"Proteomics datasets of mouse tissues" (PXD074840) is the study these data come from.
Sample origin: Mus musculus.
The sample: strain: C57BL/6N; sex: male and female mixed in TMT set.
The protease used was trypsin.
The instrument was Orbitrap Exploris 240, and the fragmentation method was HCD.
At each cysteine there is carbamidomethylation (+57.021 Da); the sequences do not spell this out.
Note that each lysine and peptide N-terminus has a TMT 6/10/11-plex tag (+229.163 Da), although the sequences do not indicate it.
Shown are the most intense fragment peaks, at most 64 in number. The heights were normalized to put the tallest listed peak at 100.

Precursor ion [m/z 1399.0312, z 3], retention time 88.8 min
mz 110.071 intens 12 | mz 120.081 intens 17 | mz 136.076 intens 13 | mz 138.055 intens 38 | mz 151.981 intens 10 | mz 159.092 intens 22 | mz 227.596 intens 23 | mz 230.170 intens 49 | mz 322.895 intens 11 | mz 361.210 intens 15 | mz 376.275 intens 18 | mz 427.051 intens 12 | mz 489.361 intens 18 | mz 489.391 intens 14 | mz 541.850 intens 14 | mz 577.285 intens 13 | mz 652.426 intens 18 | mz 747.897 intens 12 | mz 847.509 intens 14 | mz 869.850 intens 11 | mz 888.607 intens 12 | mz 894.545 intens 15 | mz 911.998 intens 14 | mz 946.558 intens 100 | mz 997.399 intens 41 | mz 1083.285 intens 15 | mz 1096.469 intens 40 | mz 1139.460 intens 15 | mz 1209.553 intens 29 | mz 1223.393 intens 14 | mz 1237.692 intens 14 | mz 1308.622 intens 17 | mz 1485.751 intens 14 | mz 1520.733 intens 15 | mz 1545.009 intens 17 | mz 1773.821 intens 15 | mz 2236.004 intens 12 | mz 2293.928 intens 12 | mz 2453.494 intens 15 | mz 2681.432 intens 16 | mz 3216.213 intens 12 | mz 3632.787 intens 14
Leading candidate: MSEMCEVLVYDSWEAEDPTKVVEDIEYLK - 0.90
Modified residues: only the fixed ones
Formula: C178[13C]12H295N36[15N]3O60S3
Monoisotopic mass: 4194.0707 Da
Taxon: Mus musculus
Precursor neutral mass: 4194.072 Da
Order not shown by the fragments: S2-E3, M4-E6, Y10-D17, P18-T19, K20-V21, V22-D24, I25-E26
Annotated peaks:
136.076 → Imm-Y
159.092 → Imm-W
230.170 → intact tag
361.210 → b1
376.275 → y1
489.361 → y2
577.285 → b3
652.426 → y3
847.509 → y10²⁺
894.545 → y5
946.558 → y12²⁺
997.399 → b6
1096.469 → b7
1209.553 → b8
1237.692 → y8
1308.622 → b9
1520.733 → b22-NH3²⁺